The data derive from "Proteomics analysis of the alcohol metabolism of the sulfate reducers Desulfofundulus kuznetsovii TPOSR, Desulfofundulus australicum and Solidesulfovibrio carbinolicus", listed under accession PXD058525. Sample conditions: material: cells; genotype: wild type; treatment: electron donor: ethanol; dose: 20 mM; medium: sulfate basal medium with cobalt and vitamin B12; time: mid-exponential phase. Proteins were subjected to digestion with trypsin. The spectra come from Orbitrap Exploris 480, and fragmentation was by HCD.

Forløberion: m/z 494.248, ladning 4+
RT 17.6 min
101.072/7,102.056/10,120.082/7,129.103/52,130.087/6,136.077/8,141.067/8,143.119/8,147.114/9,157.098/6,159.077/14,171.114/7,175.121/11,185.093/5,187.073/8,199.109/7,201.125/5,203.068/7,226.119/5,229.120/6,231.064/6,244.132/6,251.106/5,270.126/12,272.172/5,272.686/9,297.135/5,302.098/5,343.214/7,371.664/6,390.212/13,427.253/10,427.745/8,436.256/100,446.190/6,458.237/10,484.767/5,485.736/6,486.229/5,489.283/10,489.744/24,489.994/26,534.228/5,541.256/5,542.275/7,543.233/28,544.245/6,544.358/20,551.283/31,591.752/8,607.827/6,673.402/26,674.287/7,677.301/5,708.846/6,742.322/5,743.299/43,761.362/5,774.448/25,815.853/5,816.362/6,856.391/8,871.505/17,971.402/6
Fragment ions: 147.114 y1, 544.358 y4, 272.686 y4++, 673.402 y5, 774.448 y6, 871.505 y7, 436.256 y7++, 551.283 y9++, 607.827 y10++, 708.846 y12++, 129.103 y1-H2O, 130.087 y1-NH3, 427.253 y7-H2O++, 427.745 y7-NH3++, 484.767 y8-H2O++, 542.275 y9-H2O++, 297.135 b2-H2O, 742.322 b6-H2O, 743.299 b6-NH3, 371.664 b6-H2O++, 856.391 b7-NH3, 971.402 b8-NH3, 543.233 b9-H2O++, 591.752 b10-H2O++, 101.072 a1, 489.744 p-H2O++++, 489.994 p-NH3++++, 171.114 int(PT-CO), 199.109 int(PT), 201.125 int(DI-CO), 203.068 int(SD), 229.120 int(DI), 231.064 int(DD), 244.132 int(DK), 446.190 int(DKSD), 102.056 imm. E
Top candidate: QWDKSDIDDPTEIRQK, probability 99%
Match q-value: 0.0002; Source protein: Methyl-accepting chemotaxis protein (C3Y92_09005, A0A4P6HKB3); Position in protein: 137-152; Residues the ladder does not order: Q1-K4, S5-D6, I13-Q15